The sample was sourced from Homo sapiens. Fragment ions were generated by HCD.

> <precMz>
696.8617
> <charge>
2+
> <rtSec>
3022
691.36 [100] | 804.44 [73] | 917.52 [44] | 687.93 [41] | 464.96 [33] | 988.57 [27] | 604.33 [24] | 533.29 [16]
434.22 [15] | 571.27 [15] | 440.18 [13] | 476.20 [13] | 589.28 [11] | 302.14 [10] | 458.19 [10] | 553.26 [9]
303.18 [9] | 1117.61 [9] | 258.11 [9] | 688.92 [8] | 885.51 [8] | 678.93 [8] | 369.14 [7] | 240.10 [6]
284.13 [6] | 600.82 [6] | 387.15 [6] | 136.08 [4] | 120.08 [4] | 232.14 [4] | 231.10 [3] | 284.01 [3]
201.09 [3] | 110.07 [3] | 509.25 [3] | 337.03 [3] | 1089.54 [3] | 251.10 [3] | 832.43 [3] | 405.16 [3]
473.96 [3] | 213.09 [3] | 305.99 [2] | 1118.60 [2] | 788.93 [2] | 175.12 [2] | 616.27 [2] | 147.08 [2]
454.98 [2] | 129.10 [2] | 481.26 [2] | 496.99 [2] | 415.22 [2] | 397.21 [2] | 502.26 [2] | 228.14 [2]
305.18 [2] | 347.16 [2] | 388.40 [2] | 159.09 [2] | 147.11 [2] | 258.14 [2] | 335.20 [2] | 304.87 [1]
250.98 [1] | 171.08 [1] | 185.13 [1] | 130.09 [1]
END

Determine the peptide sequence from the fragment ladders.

The uncharged mass of the precursor at m/z 696.8617 (2+) is 1391.709 Da.

The y ions, taken from the C-terminus, build up from water plus a proton (19.018):
y1 175.12: +156.10 = R
y2 232.14: +57.02 = G
y3 303.18: +71.04 = A
y4 434.22: +131.04 = M
y5 533.29: +99.07 = V
y6 604.33: +71.04 = A
y7 691.36: +87.03 = S
y8 804.44: +113.08 = L/I
y9 917.52: +113.08 = L/I
y10 988.57: +71.05 = A
y11 1117.61: +129.04 = E
Remaining mass between the last y ion and MH+: 275.11 = a gap that fits M(+15.99) + Q (order open)

b ladder, starting at 1.007 for a proton, read from the N-terminus:
b? 405.16: +404.15 = an unread stretch
b? 476.20: +71.04 = A
b? 589.28: +113.08 = L/I

Reading, N- to C-terminus: (275.11 Da)EALLSAVMAGR (unresolved stretches are given as masses). L stands for leucine or isoleucine, which have the same mass.

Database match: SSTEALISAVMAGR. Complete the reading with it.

275.11 = SST (calculated 275.112)
Total: 1391.708 Da calculated, 1391.709 Da from the precursor.

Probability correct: 99%
Interpreted peaks:
175.12 → y1 +R
232.14 → y2 +G
303.18 → y3 +A
434.22 → y4 +M
533.29 → y5 +V
604.33 → y6 +A
691.36 → y7 +S
804.44 → y8 +I
917.52 → y9 +L
988.57 → y10 +A
1117.61 → y11 +E
405.16 → b4
476.20 → b5 +A
589.28 → b6 +L
600.82 → y12-H2O++
258.11 → b3-H2O
387.15 → b4-H2O
458.19 → b5-H2O
571.27 → b6-H2O
147.08 → a2
185.13 → internal AL
201.09 → internal EA
213.09 → internal TE-H2O
231.10 → internal TE
258.14 → internal SAV
284.13 → internal TEA-H2O
302.14 → internal TEA
415.22 → internal TEAL